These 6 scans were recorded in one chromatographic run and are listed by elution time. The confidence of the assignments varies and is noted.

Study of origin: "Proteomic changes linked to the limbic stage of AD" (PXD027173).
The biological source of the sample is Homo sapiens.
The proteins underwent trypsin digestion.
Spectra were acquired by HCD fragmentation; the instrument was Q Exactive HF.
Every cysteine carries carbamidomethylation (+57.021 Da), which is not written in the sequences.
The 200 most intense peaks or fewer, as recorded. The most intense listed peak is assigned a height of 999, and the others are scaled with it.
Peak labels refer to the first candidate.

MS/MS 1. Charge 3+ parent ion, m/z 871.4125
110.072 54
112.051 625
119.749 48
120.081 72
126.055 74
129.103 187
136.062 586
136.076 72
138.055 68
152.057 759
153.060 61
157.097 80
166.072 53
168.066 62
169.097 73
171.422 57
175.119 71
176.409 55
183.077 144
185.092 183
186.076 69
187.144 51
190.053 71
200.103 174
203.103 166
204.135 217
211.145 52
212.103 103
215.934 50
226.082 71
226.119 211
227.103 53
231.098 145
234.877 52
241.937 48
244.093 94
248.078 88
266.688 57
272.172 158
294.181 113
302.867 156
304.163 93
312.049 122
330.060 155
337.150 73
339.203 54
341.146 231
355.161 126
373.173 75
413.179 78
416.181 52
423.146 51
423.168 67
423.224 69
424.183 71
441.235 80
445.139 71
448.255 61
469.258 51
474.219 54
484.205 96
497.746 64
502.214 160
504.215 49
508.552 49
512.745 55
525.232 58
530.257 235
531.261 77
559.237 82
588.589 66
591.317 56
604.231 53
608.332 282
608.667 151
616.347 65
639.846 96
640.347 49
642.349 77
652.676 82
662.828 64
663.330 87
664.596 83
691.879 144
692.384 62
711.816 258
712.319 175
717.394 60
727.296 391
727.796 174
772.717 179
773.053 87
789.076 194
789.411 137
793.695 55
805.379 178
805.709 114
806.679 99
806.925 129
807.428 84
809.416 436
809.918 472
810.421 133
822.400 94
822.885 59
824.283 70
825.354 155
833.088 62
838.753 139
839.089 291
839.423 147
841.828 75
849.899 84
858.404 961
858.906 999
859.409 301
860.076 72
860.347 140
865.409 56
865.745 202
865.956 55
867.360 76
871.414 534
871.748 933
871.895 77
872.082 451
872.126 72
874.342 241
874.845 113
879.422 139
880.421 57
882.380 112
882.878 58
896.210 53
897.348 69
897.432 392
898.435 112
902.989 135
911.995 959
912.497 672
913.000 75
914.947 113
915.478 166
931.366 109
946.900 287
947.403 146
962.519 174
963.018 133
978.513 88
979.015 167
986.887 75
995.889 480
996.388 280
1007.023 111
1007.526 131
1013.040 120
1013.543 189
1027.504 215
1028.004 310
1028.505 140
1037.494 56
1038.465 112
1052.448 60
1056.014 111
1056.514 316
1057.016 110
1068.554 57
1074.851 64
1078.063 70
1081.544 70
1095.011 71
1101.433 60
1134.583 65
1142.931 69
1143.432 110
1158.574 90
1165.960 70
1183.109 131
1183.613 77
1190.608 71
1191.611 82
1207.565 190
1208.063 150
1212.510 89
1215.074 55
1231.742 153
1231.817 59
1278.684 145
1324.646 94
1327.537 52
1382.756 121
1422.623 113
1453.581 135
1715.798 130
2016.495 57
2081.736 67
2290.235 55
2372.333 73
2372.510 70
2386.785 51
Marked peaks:
mz,ion
175.119,y1 +R
304.163,y2 +E
530.257,y4 +PE
825.354,y6 +KS[+79.9663]
413.179,y6++
1422.623,y12
711.816,y12++
1715.798,y15 +PPV
858.404,y15++
914.947,y16++ +L
1027.504,y18++ +PQ
1056.014,y19++ +G
185.092,b2 +SP
373.173,b4 +ST
502.214,b5 +E
559.237,b6 +G
897.432,b9 +PQL
1190.608,b12 +PPV
416.181,y3-NH3
1324.646,y12-H3PO4
662.828,y12-H3PO4++
809.416,y15-H3PO4++
849.899,y15-NH3++
865.956,y16-H3PO4++
978.513,y18-H3PO4++
1007.023,y19-H3PO4++
355.161,b4-H2O
484.205,b5-H2O
879.422,b9-H2O
157.097,a2
474.219,a5
838.753,precursor-H3PO4+++
865.409,precursor-H2O+++
865.745,precursor-NH3+++
871.414,precursor+++
294.181,int(PPV)
339.203,int(PQL)
531.261,y4 isotope
663.330,y12-H3PO4++ isotope
712.319,y12++ isotope
809.918,y15-H3PO4++ isotope
810.421,y15-H3PO4++ 2nd isotope
839.089,precursor-H3PO4+++ isotope
839.423,precursor-H3PO4+++ 2nd isotope
858.906,y15++ isotope
859.409,y15++ 2nd isotope
871.748,precursor+++ isotope
872.082,precursor+++ 2nd isotope
880.421,b9-H2O isotope
898.435,b9 isotope
979.015,y18-H3PO4++ isotope
1007.526,y19-H3PO4++ isotope
1028.004,y18++ isotope
1028.505,y18++ 2nd isotope
1191.611,b12 isotope
Proposed peptide: SPSTEGPQLPPVPAATQEKS[+79.9663]PEER, 0.90

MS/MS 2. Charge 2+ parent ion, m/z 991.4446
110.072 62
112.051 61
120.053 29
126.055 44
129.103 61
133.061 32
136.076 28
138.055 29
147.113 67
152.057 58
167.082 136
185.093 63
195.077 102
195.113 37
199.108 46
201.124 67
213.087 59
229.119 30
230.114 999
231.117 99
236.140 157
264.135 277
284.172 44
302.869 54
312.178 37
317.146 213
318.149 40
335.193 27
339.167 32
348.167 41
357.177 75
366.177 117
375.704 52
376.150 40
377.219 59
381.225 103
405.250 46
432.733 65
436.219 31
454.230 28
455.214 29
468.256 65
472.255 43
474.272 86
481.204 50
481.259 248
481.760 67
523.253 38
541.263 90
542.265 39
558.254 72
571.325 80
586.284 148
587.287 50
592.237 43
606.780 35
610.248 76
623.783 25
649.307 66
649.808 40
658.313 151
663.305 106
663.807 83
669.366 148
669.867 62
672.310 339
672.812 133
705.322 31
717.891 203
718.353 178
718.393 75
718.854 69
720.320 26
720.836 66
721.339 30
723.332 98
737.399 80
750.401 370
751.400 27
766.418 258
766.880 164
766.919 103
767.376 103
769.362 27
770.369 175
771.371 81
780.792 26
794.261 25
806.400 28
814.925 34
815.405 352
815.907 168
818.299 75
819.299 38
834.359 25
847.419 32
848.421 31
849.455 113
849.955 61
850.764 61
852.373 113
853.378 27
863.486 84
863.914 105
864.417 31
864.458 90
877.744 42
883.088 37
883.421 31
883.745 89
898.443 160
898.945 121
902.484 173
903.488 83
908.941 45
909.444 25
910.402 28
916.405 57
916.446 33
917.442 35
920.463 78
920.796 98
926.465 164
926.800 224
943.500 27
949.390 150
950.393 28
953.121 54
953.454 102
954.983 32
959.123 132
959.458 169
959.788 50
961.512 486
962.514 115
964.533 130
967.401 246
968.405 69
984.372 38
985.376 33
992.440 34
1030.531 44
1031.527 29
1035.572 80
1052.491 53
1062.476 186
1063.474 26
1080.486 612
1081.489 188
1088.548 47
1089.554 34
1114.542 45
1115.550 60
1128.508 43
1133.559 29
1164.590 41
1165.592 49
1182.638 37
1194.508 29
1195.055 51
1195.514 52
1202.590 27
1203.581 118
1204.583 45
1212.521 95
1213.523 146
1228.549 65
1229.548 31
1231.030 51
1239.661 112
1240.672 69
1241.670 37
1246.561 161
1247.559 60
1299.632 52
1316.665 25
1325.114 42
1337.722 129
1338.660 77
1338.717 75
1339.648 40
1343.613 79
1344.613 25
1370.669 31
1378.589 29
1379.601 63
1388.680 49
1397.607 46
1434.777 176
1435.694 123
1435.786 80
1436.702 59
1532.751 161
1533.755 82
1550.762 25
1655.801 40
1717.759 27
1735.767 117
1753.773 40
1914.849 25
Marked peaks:
mz,ion
133.061,y1 +N
230.114,y2 +P
317.146,y3 +S
586.284,y6 +PTA
770.369,y8 +PS
199.108,b2 +TP
1212.521,b11
213.087,y2-NH3
720.320,b7-H2O
984.372,b9-H2O
1114.542,b11-H3PO4
1194.508,b11-H2O
1378.589,b13-H2O
231.117,y2 isotope
318.149,y3 isotope
587.287,y6 isotope
771.371,y8 isotope
985.376,b9-H2O isotope
1115.550,b11-H3PO4 isotope
Proposed peptide: TPSPPEEPS[+79.9663]PLPSPTASPN, 0.45 / TPS[+79.9663]PPEEPSPLPSPTASPN, 0.25
Localization is not certain.

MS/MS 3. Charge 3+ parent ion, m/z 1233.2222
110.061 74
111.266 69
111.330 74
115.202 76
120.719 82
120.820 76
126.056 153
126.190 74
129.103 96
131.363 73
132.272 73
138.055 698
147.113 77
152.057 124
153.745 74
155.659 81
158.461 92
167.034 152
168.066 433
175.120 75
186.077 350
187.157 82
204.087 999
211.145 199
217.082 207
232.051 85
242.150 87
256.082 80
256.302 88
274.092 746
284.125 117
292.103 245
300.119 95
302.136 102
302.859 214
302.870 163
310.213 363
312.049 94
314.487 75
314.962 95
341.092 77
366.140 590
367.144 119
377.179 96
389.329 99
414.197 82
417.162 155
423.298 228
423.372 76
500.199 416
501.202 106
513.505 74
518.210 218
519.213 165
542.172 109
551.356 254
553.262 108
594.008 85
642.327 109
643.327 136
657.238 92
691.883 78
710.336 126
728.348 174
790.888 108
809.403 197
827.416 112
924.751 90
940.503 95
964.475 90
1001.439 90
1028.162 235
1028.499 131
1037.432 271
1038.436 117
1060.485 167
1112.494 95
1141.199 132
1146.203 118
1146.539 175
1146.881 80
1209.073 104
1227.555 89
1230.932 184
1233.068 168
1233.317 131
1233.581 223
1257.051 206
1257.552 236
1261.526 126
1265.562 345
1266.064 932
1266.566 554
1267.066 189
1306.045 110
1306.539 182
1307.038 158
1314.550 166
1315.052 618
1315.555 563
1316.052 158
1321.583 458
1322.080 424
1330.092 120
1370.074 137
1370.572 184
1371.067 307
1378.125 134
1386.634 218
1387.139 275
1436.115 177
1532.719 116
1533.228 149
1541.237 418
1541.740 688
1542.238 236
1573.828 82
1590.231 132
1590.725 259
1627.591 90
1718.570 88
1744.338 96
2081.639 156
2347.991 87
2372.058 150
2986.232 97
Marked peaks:
mz,ion
1037.432,y9
1261.526,y11 +SH
1314.550,y24++
302.136,b3 +EAT
417.162,b4 +D
518.210,b5 +T
728.348,b7 +PI
827.416,b8 +V
940.503,b9 +I
1265.562,y24-H3PO4++
1306.045,y24-NH3++
1370.074,y25-NH3++
284.125,b3-H2O
500.199,b5-H2O
710.336,b7-H2O
809.403,b8-H2O
501.202,b5-H2O isotope
519.213,b5 isotope
1038.436,y9 isotope
1266.064,y24-H3PO4++ isotope
1266.566,y24-H3PO4++ 2nd isotope
1267.066,y24-H3PO4++ 3rd isotope
1306.539,y24-NH3++ isotope
1307.038,y24-NH3++ 2nd isotope
1315.052,y24++ isotope
1315.555,y24++ 2nd isotope
1316.052,y24++ 3rd isotope
1370.572,y25-NH3++ isotope
1371.067,y25-NH3++ 2nd isotope
Proposed peptide: EATDTPIVIQPASATETTQLT[+79.9663]ADSHPSYHTDGFN with an M+2 precursor, 0.35 / EATDTPIVIQPAS[+79.9663]ATETTQLTADSHPSYHTDGFN with an M+2 precursor, 0.10 / EATDTPIVIQ[+0.9840]PAS[+79.9663]ATETTQLTADSHPSYHTDGFN with an M+1 precursor, 0.10 / EATDTPIVIQPASATETT[+79.9663]QLTADSHPSYHTDGFN with an M+2 precursor, 0.05

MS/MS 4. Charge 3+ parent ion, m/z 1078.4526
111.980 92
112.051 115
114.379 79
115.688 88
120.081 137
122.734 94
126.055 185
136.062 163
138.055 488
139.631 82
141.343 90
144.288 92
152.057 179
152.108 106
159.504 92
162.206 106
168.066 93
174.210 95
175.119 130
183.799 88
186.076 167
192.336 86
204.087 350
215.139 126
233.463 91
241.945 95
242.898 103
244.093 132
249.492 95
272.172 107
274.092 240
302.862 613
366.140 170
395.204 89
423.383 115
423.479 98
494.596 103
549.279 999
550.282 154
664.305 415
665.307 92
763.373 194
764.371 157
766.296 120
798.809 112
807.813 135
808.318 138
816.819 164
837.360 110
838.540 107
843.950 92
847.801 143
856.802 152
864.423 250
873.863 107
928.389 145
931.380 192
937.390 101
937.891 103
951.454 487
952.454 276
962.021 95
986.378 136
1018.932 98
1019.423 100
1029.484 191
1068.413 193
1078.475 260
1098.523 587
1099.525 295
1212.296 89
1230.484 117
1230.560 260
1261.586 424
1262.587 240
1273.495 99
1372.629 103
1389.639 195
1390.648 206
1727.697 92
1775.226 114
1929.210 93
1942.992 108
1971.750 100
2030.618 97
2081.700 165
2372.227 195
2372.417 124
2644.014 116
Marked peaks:
mz,ion
175.119,y1 +R
549.279,y4 +PNY
664.305,y5 +D
763.373,y6 +V
864.423,y7 +T
951.454,y8 +S
1098.523,y9 +F
1261.586,y10 +Y
1389.639,y11 +Q
395.204,b4
931.380,b8
1971.750,b17
986.378,b17++
1372.629,y11-NH3
1273.495,b12-H3PO4
766.296,b14-H3PO4++
816.819,b15-H3PO4++
856.802,b15-H2O++
937.390,b17-H3PO4++
1018.932,b18-H3PO4++
120.081,F immonium
550.282,y4 isotope
665.307,y5 isotope
764.371,y6 isotope
937.891,b17-H3PO4++ isotope
952.454,y8 isotope
1099.525,y9 isotope
1262.587,y10 isotope
1390.648,y11 isotope
Proposed peptide: SAVHYDEES[+79.9663]GSEEETLQYFSTVDPNYR with an M+1 precursor, 0.60 / SAVHYDEESGS[+79.9663]EEETLQYFSTVDPNYR with an M+1 precursor, 0.40
Localization is not certain.

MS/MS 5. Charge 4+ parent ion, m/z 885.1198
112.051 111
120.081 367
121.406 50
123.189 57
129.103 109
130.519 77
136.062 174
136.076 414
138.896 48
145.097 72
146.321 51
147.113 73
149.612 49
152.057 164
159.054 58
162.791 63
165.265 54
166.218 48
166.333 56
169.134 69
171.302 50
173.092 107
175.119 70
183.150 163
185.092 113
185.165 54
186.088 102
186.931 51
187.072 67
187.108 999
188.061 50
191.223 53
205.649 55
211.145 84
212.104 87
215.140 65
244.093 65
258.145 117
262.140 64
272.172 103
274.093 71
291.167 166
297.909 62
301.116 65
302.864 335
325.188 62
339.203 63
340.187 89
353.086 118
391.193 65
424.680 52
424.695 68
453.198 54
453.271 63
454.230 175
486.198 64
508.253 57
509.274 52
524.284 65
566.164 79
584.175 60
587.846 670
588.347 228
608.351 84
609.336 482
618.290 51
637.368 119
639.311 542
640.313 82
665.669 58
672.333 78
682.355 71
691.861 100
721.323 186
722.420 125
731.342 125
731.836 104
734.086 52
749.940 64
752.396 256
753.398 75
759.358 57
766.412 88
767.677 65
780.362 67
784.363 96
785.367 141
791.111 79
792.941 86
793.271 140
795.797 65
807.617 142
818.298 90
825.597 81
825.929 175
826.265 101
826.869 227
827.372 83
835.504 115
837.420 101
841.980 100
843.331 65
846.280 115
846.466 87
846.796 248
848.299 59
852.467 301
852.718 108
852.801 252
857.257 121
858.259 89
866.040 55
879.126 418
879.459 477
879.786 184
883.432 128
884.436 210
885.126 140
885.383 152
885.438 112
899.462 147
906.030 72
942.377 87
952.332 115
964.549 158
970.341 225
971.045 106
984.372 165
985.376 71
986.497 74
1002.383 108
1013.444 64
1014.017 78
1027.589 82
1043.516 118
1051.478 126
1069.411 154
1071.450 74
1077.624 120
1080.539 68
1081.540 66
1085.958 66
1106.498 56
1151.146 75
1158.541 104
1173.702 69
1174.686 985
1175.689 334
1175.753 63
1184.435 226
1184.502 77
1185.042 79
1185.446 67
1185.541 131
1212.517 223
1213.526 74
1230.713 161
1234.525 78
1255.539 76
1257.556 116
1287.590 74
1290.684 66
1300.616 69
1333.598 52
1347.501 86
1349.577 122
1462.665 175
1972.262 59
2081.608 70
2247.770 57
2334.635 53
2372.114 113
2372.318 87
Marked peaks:
mz,ion
147.113,y1 +K
291.167,y3 +SG
454.230,y4 +Y
639.311,y6 +GQ
752.396,y7 +I
899.462,y8 +F
986.497,y9 +S
1043.516,y10 +G
1158.541,y11 +D
1287.590,y12 +E
258.145,b2 +KE
857.257,b7
970.341,b8 +L
1069.411,b9 +V
1184.435,b10 +D
1347.501,b11 +Y
795.797,b14++ +GEG
129.103,y1-H2O
187.108,y2-NH3
952.332,b8-H2O
244.093,int(GEG)
301.116,int(N[+0.9840]GQ)
120.081,F immonium
136.076,Y immonium
640.313,y6 isotope
753.398,y7 isotope
858.259,b7 isotope
1185.446,b10 isotope
Proposed peptide: KEDS[+79.9663]DDSLVDYGEGVN[+0.9840]GQFNEDGSFIGQYSGK, 0.70 / KEDS[+79.9663]DDSLVDYGEGVNGQFN[+0.9840]EDGSFIGQYSGK, 0.10 / KEDS[+79.9663]DDSLVDYGEGVNGQFNEDGSFIGQYSGK with an M+1 precursor, 0.05
Either deamidation, or the instrument picked a heavier isotope.

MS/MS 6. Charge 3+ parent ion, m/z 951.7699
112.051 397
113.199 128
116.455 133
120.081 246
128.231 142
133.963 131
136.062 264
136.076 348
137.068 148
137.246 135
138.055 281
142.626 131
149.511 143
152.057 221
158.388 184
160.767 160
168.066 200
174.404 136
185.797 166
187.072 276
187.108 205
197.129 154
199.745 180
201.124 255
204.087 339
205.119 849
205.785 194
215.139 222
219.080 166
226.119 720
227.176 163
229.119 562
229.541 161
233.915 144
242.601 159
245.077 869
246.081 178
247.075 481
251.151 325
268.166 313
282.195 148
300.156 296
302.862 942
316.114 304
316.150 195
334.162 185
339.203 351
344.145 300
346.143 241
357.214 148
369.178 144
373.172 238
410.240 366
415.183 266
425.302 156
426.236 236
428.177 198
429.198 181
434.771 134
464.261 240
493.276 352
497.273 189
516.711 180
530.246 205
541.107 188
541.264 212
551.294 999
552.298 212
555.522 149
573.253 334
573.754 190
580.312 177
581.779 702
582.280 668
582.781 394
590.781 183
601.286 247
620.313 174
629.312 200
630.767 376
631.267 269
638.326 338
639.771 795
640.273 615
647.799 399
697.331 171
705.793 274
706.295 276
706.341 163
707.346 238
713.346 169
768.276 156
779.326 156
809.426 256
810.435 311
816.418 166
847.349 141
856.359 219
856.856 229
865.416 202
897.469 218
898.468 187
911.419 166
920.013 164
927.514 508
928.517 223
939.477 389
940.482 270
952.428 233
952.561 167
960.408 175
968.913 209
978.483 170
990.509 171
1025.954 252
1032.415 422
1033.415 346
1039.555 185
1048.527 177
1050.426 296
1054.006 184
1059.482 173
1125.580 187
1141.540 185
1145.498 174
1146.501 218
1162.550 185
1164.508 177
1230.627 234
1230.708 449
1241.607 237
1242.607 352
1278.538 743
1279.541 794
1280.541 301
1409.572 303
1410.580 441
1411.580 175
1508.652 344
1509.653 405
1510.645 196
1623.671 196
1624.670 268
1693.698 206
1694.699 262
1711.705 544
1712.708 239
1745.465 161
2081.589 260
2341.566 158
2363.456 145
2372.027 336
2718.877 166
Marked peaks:
mz,ion
205.119,y2 +VS
334.162,y3 +E
1230.627,y12
251.151,b2 +HL
551.294,b5 +SNV
638.326,b6 +S
1050.426,b10
1278.538,b12 +ID
639.771,b12++
1409.572,b13 +M
1508.652,b14 +V
1623.671,b15 +D
187.108,y2-H2O
316.150,y3-H2O
1125.580,y11-H2O
620.313,b6-H2O
707.346,b7-H3PO4
865.416,b9-H3PO4
1032.415,b10-H2O
516.711,b10-H2O++
1145.498,b11-H2O
573.253,b11-H2O++
590.781,b12-H3PO4++
630.767,b12-H2O++
847.349,b16-NH3++
300.156,int(LAD)
316.114,int(ADE)
339.203,int(PQL)
344.145,int(DEV)
346.143,int(DMV)
357.214,int(ATLA)
373.172,int(GSID)
410.240,int(PQLA)
415.183,int(ADEV)
426.236,int(SPQL)
428.177,int(DSPQ)
429.198,int(LADE)
552.298,b5 isotope
573.754,b11-H2O++ isotope
631.267,b12-H2O++ isotope
640.273,b12++ isotope
1033.415,b10-H2O isotope
1146.501,b11-H2O isotope
1279.541,b12 isotope
1280.541,b12 2nd isotope
1410.580,b13 isotope
1411.580,b13 2nd isotope
1509.653,b14 isotope
1510.645,b14 2nd isotope
1624.670,b15 isotope
Proposed peptide: HLSNVSS[+79.9663]TGSIDMVDSPQLATLADEVS, 0.60 / HLSNVSST[+79.9663]GSIDMVDSPQLATLADEVS, 0.20
Localization is not certain.